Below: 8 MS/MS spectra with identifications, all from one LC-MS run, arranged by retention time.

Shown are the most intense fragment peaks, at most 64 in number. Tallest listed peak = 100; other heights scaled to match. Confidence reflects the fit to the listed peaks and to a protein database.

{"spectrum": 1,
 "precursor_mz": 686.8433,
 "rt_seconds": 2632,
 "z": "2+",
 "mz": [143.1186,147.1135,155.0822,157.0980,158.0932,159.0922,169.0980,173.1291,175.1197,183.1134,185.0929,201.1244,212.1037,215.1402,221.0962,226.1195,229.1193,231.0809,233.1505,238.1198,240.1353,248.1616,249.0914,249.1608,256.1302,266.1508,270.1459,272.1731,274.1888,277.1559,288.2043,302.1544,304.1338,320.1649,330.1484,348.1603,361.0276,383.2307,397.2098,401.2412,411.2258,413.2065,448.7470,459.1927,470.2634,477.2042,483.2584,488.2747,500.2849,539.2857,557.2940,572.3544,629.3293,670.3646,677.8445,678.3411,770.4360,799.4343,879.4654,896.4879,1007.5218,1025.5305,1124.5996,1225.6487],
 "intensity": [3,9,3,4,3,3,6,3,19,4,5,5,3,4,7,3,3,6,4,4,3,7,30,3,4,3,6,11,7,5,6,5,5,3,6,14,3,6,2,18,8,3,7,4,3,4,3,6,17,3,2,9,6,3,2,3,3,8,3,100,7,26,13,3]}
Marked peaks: 175.12 [y1+] | 274.19 [y2+] | 500.28 [y4+] | 629.33 [y5+] | 799.43 [y7+] | 896.49 [y8+] | 448.75 [y8++] | 1025.53 [y9+] | 1124.60 [y10+] | 1225.65 [y11+] | 249.09 [b2+] | 348.16 [b3+] | 477.20 [b4+] | 158.09 [y1-NH3+] | 483.26 [y4-NH3+] | 879.47 [y8-NH3+] | 1007.52 [y9-H2O+] | 185.09 [b2-CH4SO+] | 231.08 [b2-H2O+] | 330.15 [b3-H2O+] | 413.21 [b4-CH4SO+] | 459.19 [b4-H2O+] | 221.10 [a2+] | 320.16 [a3+] | 677.84 [p-H2O++] | 155.08 [internal PG] | 173.13 [internal TV-CO] | 183.11 [internal TV-H2O] | 201.12 [internal TV] | 229.12 [internal VE] | 397.21 [internal EPGL] | 678.34 [p-H2O++ isotope]
Possible sequences:
  M[Oxidation]TVEPGLEPEVR - 0.99
Molecular formula: C58H97N15O21S | Error: +1.2 ppm | Neutral mass: 1371.672 Da

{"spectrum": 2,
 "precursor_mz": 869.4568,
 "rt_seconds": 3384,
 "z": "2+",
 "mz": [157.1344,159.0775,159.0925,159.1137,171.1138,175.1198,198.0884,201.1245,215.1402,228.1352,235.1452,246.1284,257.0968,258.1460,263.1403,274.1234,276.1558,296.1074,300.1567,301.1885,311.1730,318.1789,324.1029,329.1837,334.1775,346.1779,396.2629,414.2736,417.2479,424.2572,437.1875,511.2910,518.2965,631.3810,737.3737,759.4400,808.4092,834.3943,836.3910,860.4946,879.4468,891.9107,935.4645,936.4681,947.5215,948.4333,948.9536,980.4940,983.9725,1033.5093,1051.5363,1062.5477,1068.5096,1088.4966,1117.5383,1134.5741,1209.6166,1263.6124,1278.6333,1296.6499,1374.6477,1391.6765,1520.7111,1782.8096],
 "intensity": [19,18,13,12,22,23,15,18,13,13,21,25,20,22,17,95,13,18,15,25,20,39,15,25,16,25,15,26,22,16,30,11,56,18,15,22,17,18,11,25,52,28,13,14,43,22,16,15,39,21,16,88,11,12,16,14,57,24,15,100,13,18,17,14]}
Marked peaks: 318.18 [y3+] | 417.25 [y4+] | 518.30 [y5+] | 631.38 [y6+] | 759.44 [y8+] | 860.49 [y9+] | 947.52 [y10+] | 1062.55 [y11+] | 1209.62 [y12+] | 1296.65 [y13+] | 171.11 [b2+] | 329.18 [b4+] | 1278.63 [y13-H2O+] | 311.17 [b4-H2O+] | 424.26 [b5-H2O+] | 511.29 [b6-H2O+] | 301.19 [a4+] | 258.15 [internal GLS]
Possible sequences:
  LGTGLSFDSTGAITVGNK - 0.98
Molecular formula: C75H124N20O27 | Error: +2.6 ppm | Neutral mass: 1736.899 Da

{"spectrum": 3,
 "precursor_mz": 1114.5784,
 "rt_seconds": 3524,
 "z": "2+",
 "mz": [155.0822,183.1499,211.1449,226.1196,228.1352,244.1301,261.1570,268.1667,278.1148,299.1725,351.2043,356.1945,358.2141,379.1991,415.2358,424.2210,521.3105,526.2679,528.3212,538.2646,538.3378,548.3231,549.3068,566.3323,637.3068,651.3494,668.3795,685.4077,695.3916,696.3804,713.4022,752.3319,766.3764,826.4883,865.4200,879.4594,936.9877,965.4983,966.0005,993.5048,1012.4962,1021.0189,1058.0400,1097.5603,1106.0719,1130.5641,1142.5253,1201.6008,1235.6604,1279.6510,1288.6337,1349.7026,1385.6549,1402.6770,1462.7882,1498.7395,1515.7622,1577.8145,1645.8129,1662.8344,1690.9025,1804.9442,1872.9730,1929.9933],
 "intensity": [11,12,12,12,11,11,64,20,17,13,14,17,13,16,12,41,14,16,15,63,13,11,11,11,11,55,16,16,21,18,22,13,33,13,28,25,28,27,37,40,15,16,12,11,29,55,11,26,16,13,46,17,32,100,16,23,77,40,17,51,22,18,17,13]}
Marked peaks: 261.16 [y2+] | 424.22 [y3+] | 538.26 [y4+] | 651.35 [y5+] | 766.38 [y6+] | 879.46 [y7+] | 993.50 [y8+] | 1130.56 [y9+] | 1201.60 [y10+] | 1288.63 [y11+] | 1402.68 [y12+] | 1515.76 [y13+] | 1662.83 [y14+] | 1872.97 [y16+] | 936.99 [y16++] | 1929.99 [y17+] | 965.50 [y17++] | 1058.04 [y19++] | 299.17 [b3+] | 356.19 [b4+] | 566.33 [b6+] | 713.40 [b7+] | 826.49 [b8+] | 1235.66 [b12+] | 1349.70 [b13+] | 1462.79 [b14+] | 1577.81 [b15+] | 1690.90 [b16+] | 1804.94 [b17+] | 244.13 [y2-NH3+] | 1385.65 [y12-NH3+] | 1498.74 [y13-NH3+] | 1645.81 [y14-NH3+] | 1021.02 [y18-NH3++] | 548.32 [b6-H2O+] | 549.31 [b6-NH3+] | 695.39 [b7-H2O+] | 696.38 [b7-NH3+] | 538.34 [a6+] | 685.41 [a7+] | 1106.07 [p-NH3++] | 155.08 [internal GP] | 183.15 [internal PL-CO] | 211.14 [internal PL] | 228.14 [internal IN] | 268.17 [internal GPL] | 278.11 [internal NY] | 358.21 [internal PLF] | 415.24 [internal GPLF] | 966.00 [y17++ isotope]
Possible sequences:
  LGQGPLFINSAHNLDINYNK - 0.99
Molecular formula: C100H154N28O30 | Error: +1.7 ppm | Neutral mass: 2227.142 Da

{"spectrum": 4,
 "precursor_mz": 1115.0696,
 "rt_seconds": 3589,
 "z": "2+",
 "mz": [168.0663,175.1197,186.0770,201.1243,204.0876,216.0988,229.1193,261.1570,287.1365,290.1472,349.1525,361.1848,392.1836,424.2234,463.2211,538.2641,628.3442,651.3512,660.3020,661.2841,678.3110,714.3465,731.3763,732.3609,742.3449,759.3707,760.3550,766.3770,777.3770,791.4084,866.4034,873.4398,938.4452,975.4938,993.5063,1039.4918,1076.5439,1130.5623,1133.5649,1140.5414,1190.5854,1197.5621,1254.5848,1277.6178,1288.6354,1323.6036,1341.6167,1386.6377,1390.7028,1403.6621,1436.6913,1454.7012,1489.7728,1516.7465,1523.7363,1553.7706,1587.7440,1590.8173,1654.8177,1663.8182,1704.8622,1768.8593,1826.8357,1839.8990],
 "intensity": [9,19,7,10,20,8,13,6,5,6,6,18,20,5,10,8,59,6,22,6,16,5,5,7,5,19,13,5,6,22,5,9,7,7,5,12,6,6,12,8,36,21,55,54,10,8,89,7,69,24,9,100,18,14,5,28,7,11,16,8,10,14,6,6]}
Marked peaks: 261.16 [y2+] | 424.22 [y3+] | 538.26 [y4+] | 651.35 [y5+] | 766.38 [y6+] | 1403.66 [y12+] | 1516.75 [y13+] | 1663.82 [y14+] | 1386.64 [y12-NH3+]
Possible sequences:
  LGQGPLFINSAHDLDINYNK - 0.90
Molecular formula: C100H153N27O31 | Error: +0.9 ppm | Neutral mass: 2228.125 Da
Probably co-isolated: DLYANTVLSGGTTM[Oxidation]YPGIADR, 2+, precursor 1116.03. Ions: 175.12 [y1+] | 229.12 [b2+] | 290.15 [y2+] | 361.18 [y3+] | 392.18 [b3+] | 463.22 [b4+] | 628.34 [y6+] | 678.31 [b6+] | 777.38 [b7+] | 791.41 [y7+] | 938.45 [y8+] | 1039.49 [y9+] | 1140.54 [y10+] | 1197.56 [y11+] | 1254.58 [y12+] | 1341.62 [y13+] | 1454.70 [y14+] | 1553.77 [y15+] | 1654.82 [y16+] | 1768.86 [y17+] | 1839.90 [y18+]

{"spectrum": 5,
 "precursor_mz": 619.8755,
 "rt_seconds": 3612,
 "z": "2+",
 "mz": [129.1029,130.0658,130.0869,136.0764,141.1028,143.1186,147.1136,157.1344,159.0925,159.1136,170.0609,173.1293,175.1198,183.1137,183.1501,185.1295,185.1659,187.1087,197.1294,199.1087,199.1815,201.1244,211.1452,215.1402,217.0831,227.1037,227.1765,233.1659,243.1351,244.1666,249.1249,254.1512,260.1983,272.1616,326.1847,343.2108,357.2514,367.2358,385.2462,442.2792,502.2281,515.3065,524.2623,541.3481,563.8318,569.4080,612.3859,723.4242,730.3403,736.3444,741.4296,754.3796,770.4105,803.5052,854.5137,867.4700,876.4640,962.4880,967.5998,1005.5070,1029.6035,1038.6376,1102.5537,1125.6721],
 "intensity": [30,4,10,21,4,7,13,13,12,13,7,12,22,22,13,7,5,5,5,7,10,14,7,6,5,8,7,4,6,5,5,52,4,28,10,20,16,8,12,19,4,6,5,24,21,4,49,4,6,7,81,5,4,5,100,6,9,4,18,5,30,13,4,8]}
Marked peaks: 175.12 [y1+] | 343.21 [y3+] | 442.28 [y4+] | 541.35 [y5+] | 612.39 [y6+] | 741.43 [y7+] | 854.51 [y8+] | 967.60 [y9+] | 1038.64 [y10+] | 1125.67 [y11+] | 201.12 [b2+] | 272.16 [b3+] | 385.25 [b4+] | 326.18 [y3-NH3+] | 723.42 [y7-H2O+] | 183.11 [b2-H2O+] | 254.15 [b3-H2O+] | 367.24 [b4-H2O+] | 173.13 [a2+] | 244.17 [a3+] | 357.25 [a4+] | 157.13 [internal AI-CO] | 185.13 [internal AI] | 197.13 [internal VP] | 199.18 [internal IL-CO] | 215.14 [internal LE-CO] | 227.18 [internal IL] | 243.14 [internal LE]
Possible sequences:
  LSAILEAVVPAR - 0.99
Molecular formula: C56H99N15O16 | Error: -2.4 ppm | Neutral mass: 1237.736 Da
Probably co-isolated: LPPEFSPVIIK, 2+, precursor 620.37. Ions: 147.11 [y1+] | 211.15 [b2+] | 260.20 [y2+] | 569.41 [y5+] | 803.51 [y7+] | 867.47 [b8+] | 1029.60 [y9+]

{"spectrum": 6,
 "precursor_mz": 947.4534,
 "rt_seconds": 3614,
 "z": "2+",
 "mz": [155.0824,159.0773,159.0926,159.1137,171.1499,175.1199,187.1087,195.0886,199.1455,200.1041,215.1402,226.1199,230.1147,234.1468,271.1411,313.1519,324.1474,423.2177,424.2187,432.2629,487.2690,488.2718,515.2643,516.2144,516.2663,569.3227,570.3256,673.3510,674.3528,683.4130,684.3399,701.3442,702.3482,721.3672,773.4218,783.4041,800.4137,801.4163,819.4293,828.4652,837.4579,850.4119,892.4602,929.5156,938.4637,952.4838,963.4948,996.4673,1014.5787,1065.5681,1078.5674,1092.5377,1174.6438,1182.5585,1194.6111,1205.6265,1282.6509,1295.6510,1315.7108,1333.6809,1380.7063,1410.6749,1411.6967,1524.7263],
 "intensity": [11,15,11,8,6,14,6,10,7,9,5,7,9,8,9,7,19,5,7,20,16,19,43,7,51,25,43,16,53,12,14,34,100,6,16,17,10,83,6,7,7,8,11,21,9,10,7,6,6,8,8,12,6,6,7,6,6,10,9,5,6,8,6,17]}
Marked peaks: 175.12 [y1+] | 837.46 [y7+] | 952.48 [y8+] | 1065.57 [y9+] | 1194.61 [y10+] | 1295.65 [y11+] | 1410.67 [y12+] | 1524.73 [y13+] | 200.10 [b2+] | 271.14 [b3+] | 819.43 [y7-H2O+] | 938.46 [p-H2O++]
Possible sequences:
  QAAVNDTEIDSVELSFR - 0.90
Molecular formula: C80H128N22O31 | Error: -10.2 ppm | Neutral mass: 1892.892 Da

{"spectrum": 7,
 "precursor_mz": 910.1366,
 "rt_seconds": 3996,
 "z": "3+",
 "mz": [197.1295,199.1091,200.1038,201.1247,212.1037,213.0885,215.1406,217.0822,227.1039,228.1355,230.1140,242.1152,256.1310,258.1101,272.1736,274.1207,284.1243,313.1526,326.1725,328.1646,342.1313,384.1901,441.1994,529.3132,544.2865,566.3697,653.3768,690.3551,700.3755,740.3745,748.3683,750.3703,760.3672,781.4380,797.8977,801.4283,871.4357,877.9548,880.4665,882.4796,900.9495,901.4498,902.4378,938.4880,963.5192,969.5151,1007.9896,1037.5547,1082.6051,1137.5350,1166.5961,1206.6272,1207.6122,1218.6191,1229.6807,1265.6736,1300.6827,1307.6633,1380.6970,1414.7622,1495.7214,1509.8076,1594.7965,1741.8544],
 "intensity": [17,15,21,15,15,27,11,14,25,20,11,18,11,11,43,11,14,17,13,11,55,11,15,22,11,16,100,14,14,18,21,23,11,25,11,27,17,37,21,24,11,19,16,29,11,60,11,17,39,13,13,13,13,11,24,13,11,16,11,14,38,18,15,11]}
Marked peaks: 272.17 [y2+] | 653.38 [y6+] | 781.44 [y7+] | 882.48 [y8+] | 969.52 [y9+] | 1082.61 [y10+] | 1229.68 [y11+] | 1414.76 [y13+] | 200.10 [b2+] | 328.16 [b3+] | 740.37 [b7+] | 1509.81 [y14-H2O+] | 1741.85 [b17-H2O+]
Possible sequences:
  AQQQGNLGSM[Oxidation]VALNAFLSTQPANVPR - 0.90
Molecular formula: C116H190N36O38S | Error: +4.3 ppm | Neutral mass: 2727.388 Da

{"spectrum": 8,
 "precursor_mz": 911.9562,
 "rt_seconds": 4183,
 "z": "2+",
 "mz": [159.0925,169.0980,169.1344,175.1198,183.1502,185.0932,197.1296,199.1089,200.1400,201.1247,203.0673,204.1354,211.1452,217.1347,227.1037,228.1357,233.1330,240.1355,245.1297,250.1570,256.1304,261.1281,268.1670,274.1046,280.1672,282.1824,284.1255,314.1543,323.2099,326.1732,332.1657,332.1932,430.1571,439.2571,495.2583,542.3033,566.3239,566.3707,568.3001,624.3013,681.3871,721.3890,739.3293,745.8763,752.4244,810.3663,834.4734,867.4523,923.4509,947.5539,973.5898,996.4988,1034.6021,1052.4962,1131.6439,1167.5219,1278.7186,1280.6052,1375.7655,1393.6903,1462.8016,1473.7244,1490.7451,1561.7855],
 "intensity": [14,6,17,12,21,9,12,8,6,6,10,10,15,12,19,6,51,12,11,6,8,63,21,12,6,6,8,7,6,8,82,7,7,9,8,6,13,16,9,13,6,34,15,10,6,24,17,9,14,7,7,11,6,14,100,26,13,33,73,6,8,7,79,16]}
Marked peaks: 175.12 [y1+] | 721.39 [y7+] | 834.47 [y8+] | 947.55 [y9+] | 1131.64 [y11+] | 566.32 [y11++] | 1278.72 [y12+] | 1375.77 [y13+] | 1462.80 [y14+] | 203.07 [b2+] | 274.10 [b3+] | 430.16 [b5-H2O+] | 542.30 [internal PFPSL]
Possible sequences:
  SDASSPFPSLIGSLTSTR - 0.90
Molecular formula: C78H127N21O29 | Error: -7.1 ppm | Neutral mass: 1821.898 Da

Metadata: Proteins were subjected to digestion with trypsin. Acquired on Orbitrap Fusion with HCD.